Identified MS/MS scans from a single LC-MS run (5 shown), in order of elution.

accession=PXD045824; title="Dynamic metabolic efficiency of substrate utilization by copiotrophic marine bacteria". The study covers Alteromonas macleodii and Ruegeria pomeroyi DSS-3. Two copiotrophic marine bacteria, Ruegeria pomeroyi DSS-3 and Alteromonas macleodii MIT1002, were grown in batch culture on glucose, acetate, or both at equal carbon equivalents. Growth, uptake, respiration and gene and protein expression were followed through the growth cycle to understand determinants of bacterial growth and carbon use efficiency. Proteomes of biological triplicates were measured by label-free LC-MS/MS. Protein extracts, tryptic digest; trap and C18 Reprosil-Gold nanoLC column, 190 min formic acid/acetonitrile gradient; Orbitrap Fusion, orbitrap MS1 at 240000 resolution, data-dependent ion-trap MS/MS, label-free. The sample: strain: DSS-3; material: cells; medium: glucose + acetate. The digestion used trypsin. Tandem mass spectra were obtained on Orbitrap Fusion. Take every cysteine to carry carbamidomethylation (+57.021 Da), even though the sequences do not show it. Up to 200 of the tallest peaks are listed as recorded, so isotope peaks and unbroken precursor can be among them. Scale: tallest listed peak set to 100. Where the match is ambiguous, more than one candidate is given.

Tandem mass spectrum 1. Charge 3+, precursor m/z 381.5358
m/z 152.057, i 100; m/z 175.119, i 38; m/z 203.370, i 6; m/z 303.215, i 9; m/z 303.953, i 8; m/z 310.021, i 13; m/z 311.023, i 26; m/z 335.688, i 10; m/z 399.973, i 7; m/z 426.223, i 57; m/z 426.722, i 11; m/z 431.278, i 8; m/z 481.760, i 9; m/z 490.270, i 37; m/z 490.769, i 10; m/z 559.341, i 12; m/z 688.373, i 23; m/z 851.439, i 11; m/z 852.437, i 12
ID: YKYEQQKR
Confidence: very strong
Assigned peaks: 175.119 = y1 | 303.215 = y2 | 335.688 = y5-H2O++ | 426.223 = y6++ | 426.722 = y6++ iso1 | 431.278 = y3 | 481.760 = y7-NH3++ | 490.270 = y7++ | 490.769 = y7++ iso1 | 688.373 = y5 | 851.439 = y6 | 852.437 = y6 iso1

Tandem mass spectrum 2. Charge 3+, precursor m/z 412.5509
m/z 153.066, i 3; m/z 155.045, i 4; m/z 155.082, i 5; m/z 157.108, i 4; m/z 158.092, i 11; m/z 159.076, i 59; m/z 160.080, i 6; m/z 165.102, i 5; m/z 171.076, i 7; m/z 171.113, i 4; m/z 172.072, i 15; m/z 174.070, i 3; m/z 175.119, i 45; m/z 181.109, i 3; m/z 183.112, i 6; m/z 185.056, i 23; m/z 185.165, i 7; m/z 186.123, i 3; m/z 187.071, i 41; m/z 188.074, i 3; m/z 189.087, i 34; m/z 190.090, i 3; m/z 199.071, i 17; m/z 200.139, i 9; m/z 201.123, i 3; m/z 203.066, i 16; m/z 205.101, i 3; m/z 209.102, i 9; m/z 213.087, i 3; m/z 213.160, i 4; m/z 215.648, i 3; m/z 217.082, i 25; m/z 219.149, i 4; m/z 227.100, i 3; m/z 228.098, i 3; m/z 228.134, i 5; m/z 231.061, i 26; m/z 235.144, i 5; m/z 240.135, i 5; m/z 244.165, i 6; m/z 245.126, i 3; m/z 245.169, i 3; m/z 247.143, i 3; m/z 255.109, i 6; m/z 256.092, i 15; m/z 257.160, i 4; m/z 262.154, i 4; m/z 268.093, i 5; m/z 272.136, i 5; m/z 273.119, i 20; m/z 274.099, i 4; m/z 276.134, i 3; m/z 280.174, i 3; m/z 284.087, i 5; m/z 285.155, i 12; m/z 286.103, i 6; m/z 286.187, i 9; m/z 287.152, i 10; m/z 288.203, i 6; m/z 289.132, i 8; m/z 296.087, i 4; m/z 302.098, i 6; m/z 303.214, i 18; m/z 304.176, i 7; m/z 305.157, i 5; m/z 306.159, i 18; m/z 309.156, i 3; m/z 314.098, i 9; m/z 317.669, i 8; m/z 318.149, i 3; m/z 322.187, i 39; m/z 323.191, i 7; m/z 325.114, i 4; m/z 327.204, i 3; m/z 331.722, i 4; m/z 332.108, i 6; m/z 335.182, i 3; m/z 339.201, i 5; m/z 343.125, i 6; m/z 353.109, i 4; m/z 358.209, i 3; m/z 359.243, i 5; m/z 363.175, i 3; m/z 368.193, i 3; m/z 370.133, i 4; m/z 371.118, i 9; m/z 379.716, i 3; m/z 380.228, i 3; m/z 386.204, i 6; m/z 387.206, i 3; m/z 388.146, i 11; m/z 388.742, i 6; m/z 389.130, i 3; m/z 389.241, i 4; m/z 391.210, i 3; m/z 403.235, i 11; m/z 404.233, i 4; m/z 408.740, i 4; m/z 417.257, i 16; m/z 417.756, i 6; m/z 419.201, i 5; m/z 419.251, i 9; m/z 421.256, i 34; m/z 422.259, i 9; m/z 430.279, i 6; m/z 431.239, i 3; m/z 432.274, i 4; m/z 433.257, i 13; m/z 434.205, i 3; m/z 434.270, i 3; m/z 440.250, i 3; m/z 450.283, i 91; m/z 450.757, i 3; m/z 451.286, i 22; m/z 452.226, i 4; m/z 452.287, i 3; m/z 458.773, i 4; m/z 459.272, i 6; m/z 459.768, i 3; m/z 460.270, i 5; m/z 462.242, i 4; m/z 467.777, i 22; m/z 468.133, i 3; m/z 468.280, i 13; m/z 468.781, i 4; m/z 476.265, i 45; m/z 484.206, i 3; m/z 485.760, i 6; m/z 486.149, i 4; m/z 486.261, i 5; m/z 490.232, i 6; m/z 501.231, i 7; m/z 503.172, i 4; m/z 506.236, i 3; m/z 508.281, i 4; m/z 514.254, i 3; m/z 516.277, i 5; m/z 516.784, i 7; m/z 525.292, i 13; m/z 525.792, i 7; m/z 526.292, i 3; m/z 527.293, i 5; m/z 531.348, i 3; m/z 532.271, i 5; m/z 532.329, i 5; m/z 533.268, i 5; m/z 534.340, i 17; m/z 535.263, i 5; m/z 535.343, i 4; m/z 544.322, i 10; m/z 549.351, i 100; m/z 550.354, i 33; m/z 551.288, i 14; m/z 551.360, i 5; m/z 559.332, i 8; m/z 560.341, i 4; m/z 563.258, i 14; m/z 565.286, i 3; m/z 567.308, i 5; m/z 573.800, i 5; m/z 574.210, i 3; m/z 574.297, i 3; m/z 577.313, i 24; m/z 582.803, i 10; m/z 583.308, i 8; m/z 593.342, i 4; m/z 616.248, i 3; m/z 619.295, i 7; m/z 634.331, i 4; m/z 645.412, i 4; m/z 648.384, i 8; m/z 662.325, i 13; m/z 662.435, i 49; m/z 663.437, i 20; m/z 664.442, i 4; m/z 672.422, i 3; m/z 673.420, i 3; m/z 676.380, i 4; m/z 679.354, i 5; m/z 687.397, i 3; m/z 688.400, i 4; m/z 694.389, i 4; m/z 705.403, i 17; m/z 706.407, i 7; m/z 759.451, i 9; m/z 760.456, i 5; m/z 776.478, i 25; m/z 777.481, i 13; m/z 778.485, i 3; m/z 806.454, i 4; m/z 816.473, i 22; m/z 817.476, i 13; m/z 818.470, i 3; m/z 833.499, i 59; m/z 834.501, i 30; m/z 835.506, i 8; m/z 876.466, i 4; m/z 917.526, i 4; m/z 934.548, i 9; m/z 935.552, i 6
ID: ADDTGNLVFRK
Confidence: very strong
Assigned peaks: 159.076 = a2 | 160.080 = a2 iso1 | 172.072 = GN internal | 185.165 = LV-CO internal | 187.071 = b2 | 188.074 = b2 iso1 | 189.087 = DT-CO internal | 190.090 = DT-CO internal iso1 | 199.071 = DT-H2O internal | 200.139 = NL-CO internal | 203.066 = DD-CO internal | 213.160 = LV internal | 217.082 = DT internal | 219.149 = VF-CO internal | 228.134 = NL internal | 231.061 = DD internal | 247.143 = VF internal | 255.109 = TGN-H2O internal | 273.119 = TGN internal | 284.087 = b3-H2O | 285.155 = GNL internal | 286.187 = y2-NH3 | 302.098 = b3 | 303.214 = y2 | 304.176 = FR internal | 314.098 = DDT-H2O internal | 327.204 = NLV internal | 331.722 = y5++ | 332.108 = DDT internal | 380.228 = y6-NH3++ | 386.204 = TGNL internal | 387.206 = TGNL internal iso1 | 388.146 = DTGN internal | 388.742 = y6++ | 389.130 = DDTG internal | 389.241 = y6++ iso1 | 408.740 = y7-NH3++ | 417.257 = y7++ | 417.756 = y7++ iso1 | 432.274 = y3-H2O | 433.257 = y3-NH3 | 450.283 = y3 | 451.286 = y3 iso1 | 452.287 = y3 iso2 | 458.773 = y8-H2O++ | 467.777 = y8++ | 468.280 = y8++ iso1 | 468.781 = y8++ iso2 | 525.292 = y9++ | 525.792 = y9++ iso1 | 526.292 = y9++ iso2 | 532.329 = y4-NH3 | 549.351 = y4 | 550.354 = y4 iso1 | 551.360 = y4 iso2 | 573.800 = y10-H2O++ | 574.210 = b6 | 574.297 = y10-H2O++ iso1 | 582.803 = y10++ | 583.308 = y10++ iso1 | 645.412 = y5-NH3 | 662.435 = y5 | 663.437 = y5 iso1 | 664.442 = y5 iso2 | 759.451 = y6-NH3 | 760.456 = y6-NH3 iso1 | 776.478 = y6 | 777.481 = y6 iso1 | 778.485 = y6 iso2 | 816.473 = y7-NH3 | 817.476 = y7-NH3 iso1 | 833.499 = y7 | 834.501 = y7 iso1 | 835.506 = y7 iso2 | 917.526 = y8-NH3 | 934.548 = y8 | 935.552 = y8 iso1

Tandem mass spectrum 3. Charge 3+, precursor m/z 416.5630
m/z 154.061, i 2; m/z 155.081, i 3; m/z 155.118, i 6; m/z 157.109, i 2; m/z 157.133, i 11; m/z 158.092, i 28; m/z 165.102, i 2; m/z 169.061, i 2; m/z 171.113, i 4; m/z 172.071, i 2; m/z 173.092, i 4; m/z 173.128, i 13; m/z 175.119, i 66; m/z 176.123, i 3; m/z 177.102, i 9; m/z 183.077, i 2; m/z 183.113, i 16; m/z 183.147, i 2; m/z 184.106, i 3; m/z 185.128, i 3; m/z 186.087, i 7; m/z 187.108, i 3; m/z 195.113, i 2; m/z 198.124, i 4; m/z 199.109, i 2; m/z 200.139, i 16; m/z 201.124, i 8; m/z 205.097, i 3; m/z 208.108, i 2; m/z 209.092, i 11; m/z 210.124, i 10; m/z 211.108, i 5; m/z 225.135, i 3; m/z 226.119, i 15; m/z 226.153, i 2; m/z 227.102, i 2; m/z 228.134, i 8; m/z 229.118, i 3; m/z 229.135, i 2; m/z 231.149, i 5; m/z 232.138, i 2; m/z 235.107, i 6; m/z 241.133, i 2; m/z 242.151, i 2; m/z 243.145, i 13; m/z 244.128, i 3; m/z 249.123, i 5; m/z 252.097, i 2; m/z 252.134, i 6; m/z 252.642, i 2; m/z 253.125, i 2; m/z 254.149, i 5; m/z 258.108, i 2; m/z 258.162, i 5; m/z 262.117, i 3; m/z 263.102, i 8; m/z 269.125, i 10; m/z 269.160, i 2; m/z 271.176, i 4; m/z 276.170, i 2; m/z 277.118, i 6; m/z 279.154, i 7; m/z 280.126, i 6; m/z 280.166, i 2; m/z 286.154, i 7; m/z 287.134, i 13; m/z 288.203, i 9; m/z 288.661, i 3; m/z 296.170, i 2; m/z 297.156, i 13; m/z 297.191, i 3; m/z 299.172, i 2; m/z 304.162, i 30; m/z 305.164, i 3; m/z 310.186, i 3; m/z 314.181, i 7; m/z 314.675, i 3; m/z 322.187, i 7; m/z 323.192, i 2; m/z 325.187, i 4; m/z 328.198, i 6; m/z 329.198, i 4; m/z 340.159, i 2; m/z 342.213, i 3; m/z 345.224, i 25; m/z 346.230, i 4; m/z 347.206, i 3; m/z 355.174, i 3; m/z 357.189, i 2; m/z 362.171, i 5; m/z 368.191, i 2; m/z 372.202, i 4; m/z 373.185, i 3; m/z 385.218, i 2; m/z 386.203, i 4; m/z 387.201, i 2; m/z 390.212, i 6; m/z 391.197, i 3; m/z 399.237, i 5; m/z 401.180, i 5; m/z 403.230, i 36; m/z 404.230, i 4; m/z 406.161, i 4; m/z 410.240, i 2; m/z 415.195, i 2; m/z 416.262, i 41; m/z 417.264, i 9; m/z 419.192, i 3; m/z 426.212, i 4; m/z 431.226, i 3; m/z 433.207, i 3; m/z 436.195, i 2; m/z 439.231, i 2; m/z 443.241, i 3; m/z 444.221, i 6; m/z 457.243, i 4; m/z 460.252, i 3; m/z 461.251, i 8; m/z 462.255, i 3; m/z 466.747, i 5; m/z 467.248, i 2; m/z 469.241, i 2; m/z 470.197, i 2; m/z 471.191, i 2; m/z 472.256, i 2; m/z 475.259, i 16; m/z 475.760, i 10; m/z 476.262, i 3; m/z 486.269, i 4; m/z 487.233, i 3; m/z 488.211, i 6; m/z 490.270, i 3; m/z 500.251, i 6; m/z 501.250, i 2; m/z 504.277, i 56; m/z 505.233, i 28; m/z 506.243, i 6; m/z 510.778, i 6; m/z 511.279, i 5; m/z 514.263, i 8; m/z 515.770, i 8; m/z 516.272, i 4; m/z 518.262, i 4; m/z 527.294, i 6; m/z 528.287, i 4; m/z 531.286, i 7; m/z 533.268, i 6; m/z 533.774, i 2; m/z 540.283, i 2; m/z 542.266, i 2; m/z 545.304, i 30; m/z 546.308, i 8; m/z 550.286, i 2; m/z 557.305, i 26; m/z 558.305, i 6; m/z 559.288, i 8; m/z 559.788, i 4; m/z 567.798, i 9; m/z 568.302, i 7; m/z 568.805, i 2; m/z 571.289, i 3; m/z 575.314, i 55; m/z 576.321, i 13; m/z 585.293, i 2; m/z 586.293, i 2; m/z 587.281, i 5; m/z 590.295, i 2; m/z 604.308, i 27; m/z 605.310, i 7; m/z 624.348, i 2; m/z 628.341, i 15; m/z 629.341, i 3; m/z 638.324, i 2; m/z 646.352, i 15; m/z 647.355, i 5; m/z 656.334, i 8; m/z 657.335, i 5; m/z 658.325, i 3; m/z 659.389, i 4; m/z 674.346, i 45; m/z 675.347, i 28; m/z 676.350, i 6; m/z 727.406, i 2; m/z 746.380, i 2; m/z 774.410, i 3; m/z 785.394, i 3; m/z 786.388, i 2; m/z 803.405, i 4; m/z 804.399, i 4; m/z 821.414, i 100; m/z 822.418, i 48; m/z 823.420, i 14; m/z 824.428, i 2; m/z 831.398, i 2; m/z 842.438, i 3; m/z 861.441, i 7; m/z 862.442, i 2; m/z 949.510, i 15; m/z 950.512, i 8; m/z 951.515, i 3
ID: INAKFEEAGLR
Confidence: very strong
Assigned peaks: 157.109 = y1-H2O | 158.092 = y1-NH3 | 171.113 = GL internal | 175.119 = y1 | 176.123 = y1 iso1 | 186.087 = NA internal | 200.139 = a2 | 210.124 = b2-H2O | 211.108 = b2-NH3 | 228.134 = b2 | 229.135 = b2 iso1 | 242.151 = AGL internal | 249.123 = FE-CO internal | 258.108 = EAG internal | 271.176 = a3 | 276.170 = KF internal | 277.118 = FE internal | 279.154 = b5-NH3++ | 288.203 = y2 | 299.172 = b3 | 314.181 = NAK internal | 328.198 = y3-NH3 | 345.224 = y3 | 346.230 = y3 iso1 | 347.206 = AKF internal | 399.237 = y4-NH3 | 406.161 = FEE internal | 410.240 = b4-NH3 | 461.251 = NAKF internal | 462.255 = NAKF internal iso1 | 466.747 = y8-NH3++ | 467.248 = y8-NH3++ iso1 | 475.259 = y8++ | 475.760 = y8++ iso1 | 476.262 = y8++ iso2 | 510.778 = y9++ | 511.279 = y9++ iso1 | 527.294 = y5-H2O | 545.304 = y5 | 546.308 = y5 iso1 | 557.305 = b5-NH3 | 558.305 = b5-NH3 iso1 | 559.288 = y10-NH3++ | 559.788 = y10-NH3++ iso1 | 567.798 = y10++ | 568.302 = y10++ iso1 | 568.805 = y10++ iso2 | 656.334 = y6-H2O | 657.335 = y6-H2O iso1 | 674.346 = y6 | 803.405 = y7-H2O | 821.414 = y7 | 822.418 = y7 iso1 | 823.420 = y7 iso2 | 824.428 = y7 iso3 | 949.510 = y8 | 950.512 = y8 iso1 | 951.515 = y8 iso2
Probable second peptide in the scan: NKFDVAATVER, 3+, precursor 417.22. Ions: 243.145 = b2 | 304.162 = y2 | 390.212 = b3 | 403.230 = y3 | 504.277 = y4 | 575.314 = y5 | 604.308 = b5 | 646.352 = y6 | 675.347 = b6 | 746.380 = b7

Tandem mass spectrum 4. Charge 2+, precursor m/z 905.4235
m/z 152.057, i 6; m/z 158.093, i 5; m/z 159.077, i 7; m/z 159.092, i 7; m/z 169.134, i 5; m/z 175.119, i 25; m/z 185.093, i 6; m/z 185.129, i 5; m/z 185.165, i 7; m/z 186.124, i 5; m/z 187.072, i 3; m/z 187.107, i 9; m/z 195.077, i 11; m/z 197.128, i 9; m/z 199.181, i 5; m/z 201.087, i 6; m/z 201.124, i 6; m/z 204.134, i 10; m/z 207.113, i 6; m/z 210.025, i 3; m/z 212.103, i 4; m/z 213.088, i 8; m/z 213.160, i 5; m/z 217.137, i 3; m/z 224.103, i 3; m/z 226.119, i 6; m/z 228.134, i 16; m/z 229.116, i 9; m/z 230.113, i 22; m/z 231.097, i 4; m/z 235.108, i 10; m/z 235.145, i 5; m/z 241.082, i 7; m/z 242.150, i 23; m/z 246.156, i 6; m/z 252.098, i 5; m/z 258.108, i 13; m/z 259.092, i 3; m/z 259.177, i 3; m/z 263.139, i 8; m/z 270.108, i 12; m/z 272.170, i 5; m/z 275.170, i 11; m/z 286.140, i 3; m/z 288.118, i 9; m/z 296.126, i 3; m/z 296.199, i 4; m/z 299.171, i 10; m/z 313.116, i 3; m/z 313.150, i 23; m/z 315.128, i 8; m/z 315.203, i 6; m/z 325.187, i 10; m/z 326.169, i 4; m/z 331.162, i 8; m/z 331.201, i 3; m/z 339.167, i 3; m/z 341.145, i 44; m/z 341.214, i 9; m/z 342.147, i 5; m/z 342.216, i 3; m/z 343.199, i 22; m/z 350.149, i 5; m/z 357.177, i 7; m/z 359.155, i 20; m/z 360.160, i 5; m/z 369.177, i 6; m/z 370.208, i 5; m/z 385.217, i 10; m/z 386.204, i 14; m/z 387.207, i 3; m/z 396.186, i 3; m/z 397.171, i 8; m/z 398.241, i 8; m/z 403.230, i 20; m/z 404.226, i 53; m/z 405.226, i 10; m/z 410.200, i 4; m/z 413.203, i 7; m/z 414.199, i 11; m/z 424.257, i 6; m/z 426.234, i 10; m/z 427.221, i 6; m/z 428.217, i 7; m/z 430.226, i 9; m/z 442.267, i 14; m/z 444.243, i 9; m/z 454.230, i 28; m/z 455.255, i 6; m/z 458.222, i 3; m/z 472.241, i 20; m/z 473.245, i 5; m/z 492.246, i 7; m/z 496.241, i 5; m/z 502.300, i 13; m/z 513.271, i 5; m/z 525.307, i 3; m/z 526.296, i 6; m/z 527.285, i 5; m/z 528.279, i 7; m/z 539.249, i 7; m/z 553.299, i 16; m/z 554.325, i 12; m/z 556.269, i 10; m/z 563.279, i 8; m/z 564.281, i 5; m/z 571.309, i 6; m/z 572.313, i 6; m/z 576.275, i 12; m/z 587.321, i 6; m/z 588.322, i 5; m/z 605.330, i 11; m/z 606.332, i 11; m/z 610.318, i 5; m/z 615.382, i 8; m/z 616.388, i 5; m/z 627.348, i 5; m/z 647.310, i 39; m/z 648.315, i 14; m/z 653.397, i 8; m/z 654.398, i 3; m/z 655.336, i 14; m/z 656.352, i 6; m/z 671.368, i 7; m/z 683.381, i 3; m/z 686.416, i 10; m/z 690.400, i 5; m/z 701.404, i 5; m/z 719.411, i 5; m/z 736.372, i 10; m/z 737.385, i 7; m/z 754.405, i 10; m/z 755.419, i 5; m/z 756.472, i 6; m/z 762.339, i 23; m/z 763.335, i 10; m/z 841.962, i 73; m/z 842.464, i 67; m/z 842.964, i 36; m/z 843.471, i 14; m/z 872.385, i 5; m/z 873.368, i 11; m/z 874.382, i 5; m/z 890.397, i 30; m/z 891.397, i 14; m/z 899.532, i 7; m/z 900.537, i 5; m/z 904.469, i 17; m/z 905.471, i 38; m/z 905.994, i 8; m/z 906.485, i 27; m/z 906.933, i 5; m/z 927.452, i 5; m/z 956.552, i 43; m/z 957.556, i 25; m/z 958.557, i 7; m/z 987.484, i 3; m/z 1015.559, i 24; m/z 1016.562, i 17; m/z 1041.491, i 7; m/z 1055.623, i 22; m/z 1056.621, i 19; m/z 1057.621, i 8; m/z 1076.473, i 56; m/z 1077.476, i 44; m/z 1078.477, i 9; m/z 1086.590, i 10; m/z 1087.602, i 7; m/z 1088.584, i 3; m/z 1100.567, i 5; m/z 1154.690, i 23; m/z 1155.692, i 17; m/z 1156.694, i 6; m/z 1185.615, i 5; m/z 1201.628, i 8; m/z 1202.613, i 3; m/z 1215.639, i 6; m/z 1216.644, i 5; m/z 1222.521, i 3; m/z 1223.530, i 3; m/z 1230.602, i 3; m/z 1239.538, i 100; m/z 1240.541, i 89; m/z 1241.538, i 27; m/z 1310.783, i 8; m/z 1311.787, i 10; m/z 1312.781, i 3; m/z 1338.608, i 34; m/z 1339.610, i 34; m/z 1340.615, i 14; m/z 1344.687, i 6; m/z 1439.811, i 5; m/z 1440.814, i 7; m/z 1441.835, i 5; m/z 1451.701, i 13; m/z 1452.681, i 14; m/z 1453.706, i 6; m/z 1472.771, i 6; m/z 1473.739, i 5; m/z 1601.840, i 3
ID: ETGALVYWQDAGDSAAR
Confidence: very strong
Assigned peaks: 158.093 = y1-NH3 | 159.092 = immonium W | 175.119 = y1 | 212.103 = TGA-H2O internal | 213.088 = b2-H2O | 230.113 = TGA internal | 231.097 = b2 | 246.156 = y2 | 270.108 = b3-H2O | 288.118 = b3 | 315.128 = QDA internal | 331.162 = a4 | 341.145 = b4-H2O | 342.147 = b4-H2O iso1 | 343.199 = TGAL internal | 359.155 = b4 | 360.160 = b4 iso1 | 404.226 = y4 | 405.226 = y4 iso1 | 444.243 = a5 | 454.230 = b5-H2O | 472.241 = b5 | 473.245 = b5 iso1 | 553.299 = b6-H2O | 571.309 = b6 | 576.275 = y6 | 647.310 = y7 | 648.315 = y7 iso1 | 762.339 = y8 | 763.335 = y8 iso1 | 872.385 = y9-H2O | 873.368 = y9-NH3 | 890.397 = y9 | 891.397 = y9 iso1 | 1076.473 = y10 | 1077.476 = y10 iso1 | 1078.477 = y10 iso2 | 1222.521 = y11-NH3 | 1223.530 = y11-NH3 iso1 | 1239.538 = y11 | 1240.541 = y11 iso1 | 1241.538 = y11 iso2 | 1338.608 = y12 | 1339.610 = y12 iso1 | 1340.615 = y12 iso2 | 1451.701 = y13
Probable second peptide in the scan: AAVQEGVVVGGGVALVQAGK, 2+, precursor 905.01. Ions: 204.134 = y2 | 242.150 = b3 | 275.170 = y3 | 370.208 = b4 | 403.230 = y4 | 502.300 = y5 | 556.269 = b6 | 615.382 = y6 | 655.336 = b7 | 686.416 = y7 | 754.405 = b8 | 899.532 = y10 | 956.552 = y11 | 1055.623 = y12 | 1154.690 = y13 | 1310.783 = y15

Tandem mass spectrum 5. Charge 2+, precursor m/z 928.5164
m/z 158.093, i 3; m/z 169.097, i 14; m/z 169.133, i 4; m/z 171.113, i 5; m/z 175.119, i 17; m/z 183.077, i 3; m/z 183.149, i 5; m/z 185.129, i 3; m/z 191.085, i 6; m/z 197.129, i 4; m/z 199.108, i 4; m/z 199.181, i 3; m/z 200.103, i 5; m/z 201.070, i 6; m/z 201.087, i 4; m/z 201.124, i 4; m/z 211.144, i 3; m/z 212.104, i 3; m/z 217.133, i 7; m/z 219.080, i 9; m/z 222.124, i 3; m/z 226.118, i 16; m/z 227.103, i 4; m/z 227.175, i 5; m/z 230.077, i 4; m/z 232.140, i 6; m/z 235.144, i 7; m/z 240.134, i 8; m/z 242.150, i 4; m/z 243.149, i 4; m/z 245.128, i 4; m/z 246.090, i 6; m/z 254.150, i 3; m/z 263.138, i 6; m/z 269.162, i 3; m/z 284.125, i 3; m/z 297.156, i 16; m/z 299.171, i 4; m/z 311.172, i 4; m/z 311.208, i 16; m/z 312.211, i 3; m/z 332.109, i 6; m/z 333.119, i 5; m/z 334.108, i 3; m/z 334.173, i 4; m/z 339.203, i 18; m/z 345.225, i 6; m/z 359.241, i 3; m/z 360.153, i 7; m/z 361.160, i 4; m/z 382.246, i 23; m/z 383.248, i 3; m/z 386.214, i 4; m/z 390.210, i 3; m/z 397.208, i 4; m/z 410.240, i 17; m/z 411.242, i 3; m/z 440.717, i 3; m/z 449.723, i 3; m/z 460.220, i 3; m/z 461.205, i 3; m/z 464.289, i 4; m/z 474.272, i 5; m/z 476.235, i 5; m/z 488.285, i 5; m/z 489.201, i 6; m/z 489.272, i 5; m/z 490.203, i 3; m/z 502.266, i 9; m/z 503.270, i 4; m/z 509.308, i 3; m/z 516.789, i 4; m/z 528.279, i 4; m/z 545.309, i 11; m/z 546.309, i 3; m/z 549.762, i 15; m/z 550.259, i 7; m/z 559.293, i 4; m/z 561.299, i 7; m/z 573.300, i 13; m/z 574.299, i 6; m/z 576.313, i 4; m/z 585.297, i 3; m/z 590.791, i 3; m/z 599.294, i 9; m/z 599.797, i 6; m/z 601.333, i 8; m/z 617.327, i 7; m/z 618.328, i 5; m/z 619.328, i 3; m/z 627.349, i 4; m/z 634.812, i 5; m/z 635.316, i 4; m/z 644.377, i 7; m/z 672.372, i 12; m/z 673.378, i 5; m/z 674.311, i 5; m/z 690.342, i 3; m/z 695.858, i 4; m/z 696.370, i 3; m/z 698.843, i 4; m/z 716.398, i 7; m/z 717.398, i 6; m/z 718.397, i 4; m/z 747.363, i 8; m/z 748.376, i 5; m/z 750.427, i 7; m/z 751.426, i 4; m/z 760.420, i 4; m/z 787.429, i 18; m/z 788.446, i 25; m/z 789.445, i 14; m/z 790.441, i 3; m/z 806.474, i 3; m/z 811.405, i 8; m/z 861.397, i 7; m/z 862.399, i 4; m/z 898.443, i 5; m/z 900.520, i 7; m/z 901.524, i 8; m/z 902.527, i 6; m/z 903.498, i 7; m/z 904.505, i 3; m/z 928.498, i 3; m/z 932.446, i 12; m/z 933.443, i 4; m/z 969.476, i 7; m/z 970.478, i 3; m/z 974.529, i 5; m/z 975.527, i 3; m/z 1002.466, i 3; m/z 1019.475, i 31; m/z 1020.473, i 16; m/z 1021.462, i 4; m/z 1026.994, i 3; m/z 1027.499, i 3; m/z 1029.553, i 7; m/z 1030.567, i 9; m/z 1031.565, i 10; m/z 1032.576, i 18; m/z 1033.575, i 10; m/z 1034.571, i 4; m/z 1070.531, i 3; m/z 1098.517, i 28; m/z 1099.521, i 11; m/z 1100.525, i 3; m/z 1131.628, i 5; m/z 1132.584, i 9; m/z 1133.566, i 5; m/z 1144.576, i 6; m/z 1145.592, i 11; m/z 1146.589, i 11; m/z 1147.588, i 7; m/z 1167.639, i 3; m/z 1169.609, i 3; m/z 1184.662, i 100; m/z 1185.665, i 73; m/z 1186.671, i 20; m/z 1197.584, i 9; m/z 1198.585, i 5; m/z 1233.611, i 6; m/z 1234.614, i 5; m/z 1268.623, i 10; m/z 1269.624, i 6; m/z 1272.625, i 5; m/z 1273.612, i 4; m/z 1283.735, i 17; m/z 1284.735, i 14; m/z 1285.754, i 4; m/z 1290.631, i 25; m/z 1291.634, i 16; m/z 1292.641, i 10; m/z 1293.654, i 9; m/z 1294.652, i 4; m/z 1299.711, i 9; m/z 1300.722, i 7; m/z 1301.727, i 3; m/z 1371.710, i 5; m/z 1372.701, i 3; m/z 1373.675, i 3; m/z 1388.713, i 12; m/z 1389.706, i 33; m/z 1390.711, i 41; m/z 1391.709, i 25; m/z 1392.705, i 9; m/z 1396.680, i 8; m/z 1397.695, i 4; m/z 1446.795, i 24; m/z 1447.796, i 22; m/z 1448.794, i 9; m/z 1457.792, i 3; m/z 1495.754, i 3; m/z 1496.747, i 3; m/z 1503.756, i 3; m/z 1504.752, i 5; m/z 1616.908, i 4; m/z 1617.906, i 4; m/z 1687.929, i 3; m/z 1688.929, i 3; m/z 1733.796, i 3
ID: APAGIYVPLADIVSVSQR
Confidence: very strong
Assigned peaks: 158.093 = y1-NH3 | 169.097 = b2 | 175.119 = y1 | 222.124 = b3-H2O | 226.118 = PAG internal | 240.134 = b3 | 242.150 = AGI internal | 269.162 = a4 | 297.156 = b4 | 339.203 = PAGI internal | 382.246 = a5 | 383.248 = a5 iso1 | 390.210 = y3 | 397.208 = PLAD internal | 410.240 = b5 | 411.242 = b5 iso1 | 502.266 = PAGIY internal | 503.270 = PAGIY internal iso1 | 545.309 = a6 | 546.309 = a6 iso1 | 573.300 = b6 | 574.299 = b6 iso1 | 576.313 = y5 | 601.333 = PAGIYV internal | 644.377 = a7 | 672.372 = b7 | 673.378 = b7 iso1 | 903.498 = y8 | 904.505 = y8 iso1 | 974.529 = y9 | 975.527 = y9 iso1 | 1167.639 = y11-NH3 | 1184.662 = y11 | 1185.665 = y11 iso1 | 1186.671 = y11 iso2 | 1283.735 = y12 | 1284.735 = y12 iso1 | 1446.795 = y13 | 1447.796 = y13 iso1 | 1448.794 = y13 iso2 | 1616.908 = y15 | 1617.906 = y15 iso1 | 1687.929 = y16 | 1688.929 = y16 iso1
Probable second peptide in the scan: AASRPVNDSAEVAQVGTISANGESEIGR, 3+, precursor 929.13. Ions: 232.140 = y2 | 345.225 = y3 | 386.214 = b4 | 561.299 = y5 | 690.342 = y6 | 747.363 = y7 | 811.405 = b8 | 898.443 = b9 | 932.446 = y9 | 969.476 = b10 | 1019.475 = y10 | 1098.517 = b11 | 1197.584 = b12 | 1233.611 = y12 | 1268.623 = b13 | 1290.631 = y13 | 1389.706 = y14 | 1396.680 = b14 | 1495.754 = b15